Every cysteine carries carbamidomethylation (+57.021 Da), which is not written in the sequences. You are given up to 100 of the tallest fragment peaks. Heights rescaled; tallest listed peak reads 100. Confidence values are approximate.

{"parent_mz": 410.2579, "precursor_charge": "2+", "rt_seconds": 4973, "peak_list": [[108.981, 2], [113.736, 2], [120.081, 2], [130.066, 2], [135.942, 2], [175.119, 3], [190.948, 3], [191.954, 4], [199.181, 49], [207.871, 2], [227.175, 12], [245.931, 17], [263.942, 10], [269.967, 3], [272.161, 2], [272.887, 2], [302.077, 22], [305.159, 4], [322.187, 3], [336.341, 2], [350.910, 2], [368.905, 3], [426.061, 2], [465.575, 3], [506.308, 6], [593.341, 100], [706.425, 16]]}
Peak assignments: 175.119 [y1], 322.187 [y2], 506.308 [y4], 593.341 [y5], 706.425 [y6], 227.175 [b2], 305.159 [y2-NH3], 199.181 [a2], 272.161 [ISA internal], 120.081 [imm. F]
Proposed sequence: LISALFR
Conf.: leaning
Other contenders: LLSALFR [doubtful]

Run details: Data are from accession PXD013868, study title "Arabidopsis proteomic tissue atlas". The sample originates from Arabidopsis thaliana. Digestion of the proteins employed trypsin. Acquisition details: instrument Q Exactive HF, fragmentation HCD.